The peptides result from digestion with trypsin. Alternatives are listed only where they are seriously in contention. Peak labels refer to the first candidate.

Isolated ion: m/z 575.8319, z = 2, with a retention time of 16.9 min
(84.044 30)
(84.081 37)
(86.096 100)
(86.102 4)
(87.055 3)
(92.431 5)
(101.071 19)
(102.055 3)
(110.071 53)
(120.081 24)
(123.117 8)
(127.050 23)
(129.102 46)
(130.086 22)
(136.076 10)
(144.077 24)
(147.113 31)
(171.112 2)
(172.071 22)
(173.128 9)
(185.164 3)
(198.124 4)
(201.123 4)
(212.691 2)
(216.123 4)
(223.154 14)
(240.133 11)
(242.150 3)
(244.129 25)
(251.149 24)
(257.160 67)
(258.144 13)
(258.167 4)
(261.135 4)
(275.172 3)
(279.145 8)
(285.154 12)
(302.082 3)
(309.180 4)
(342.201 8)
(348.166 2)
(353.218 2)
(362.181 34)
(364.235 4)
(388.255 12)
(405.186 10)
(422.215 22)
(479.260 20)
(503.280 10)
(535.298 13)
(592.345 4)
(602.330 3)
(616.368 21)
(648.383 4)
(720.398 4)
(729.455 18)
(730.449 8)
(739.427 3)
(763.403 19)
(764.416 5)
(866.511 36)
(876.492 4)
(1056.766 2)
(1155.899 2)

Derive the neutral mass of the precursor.
(m/z − 1.00728) × 2 = 1149.649 Da.

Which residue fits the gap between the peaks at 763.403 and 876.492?
With a residue mass of 113.084, leucine or isoleucine (L/I) matches the gap of 113.089.

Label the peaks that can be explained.
84.04 imm. Q-NH3; 84.08 imm. K-NH3; 86.10 imm. L/I; 87.06 imm. N; 101.07 imm. Q; 110.07 imm. H; 129.10 y1-H2O; 130.09 y1-NH3; 144.08 a1; 147.11 y1; 172.07 b1; 223.15 IH-CO internal; 242.15 LQ internal; 251.15 IH internal; 257.16 a2; 258.14 y2-NH3; 275.17 y2; 285.15 b2; 342.20 IID internal; 364.24 IHI internal; 388.26 y3; 405.19 b3-NH3; 422.22 b3; 479.26 HIID internal; 503.28 y4; 535.30 b4; 616.37 y5; 648.38 b5; 729.46 y6; 763.40 b6; 866.51 y7; 876.49 b7

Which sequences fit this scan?
[Carbamidomethyl]-NIHIIDLQK (85%)

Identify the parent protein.
Small ribosomal subunit protein uS2 (rpsB, P56009, Helicobacter pylori), residues 35 to 43.

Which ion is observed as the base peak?
The peak at m/z 86.096 is the ion imm. L/I, which here means the immonium ion of leucine or isoleucine.

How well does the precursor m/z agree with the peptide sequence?
The theoretical value, m/z 575.8326, yields a relative error of -1.2 ppm.